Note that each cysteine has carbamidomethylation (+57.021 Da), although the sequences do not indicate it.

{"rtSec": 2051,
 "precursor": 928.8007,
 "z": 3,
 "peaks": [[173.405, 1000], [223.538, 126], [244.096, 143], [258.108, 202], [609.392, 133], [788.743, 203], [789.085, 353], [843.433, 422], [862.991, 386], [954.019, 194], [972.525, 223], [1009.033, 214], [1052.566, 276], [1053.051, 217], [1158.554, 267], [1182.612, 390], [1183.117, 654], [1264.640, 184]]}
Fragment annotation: 862.991 = y(16)²⁺, 1009.033 = y(18)²⁺, 1052.566 = y(19)²⁺, 1182.612 = y(21)²⁺, 788.743 = y(21)³⁺, 258.108 = b(2), 1183.117 = y(21)²⁺ M+1
Sequence: EQYPYSYEPSLPGAAIKPQYVVER - possible
Measured neutral mass: 2783.380 Da

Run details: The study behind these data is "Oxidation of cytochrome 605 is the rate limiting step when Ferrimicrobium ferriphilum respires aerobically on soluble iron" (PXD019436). Species sampled: Ferrimicrobium acidiphilum DSM 19497. Conditions of this sample: strain: DSM 19497; material: cells. enzyme=trypsin. Precursors were fragmented using HCD; instrument: Orbitrap Fusion.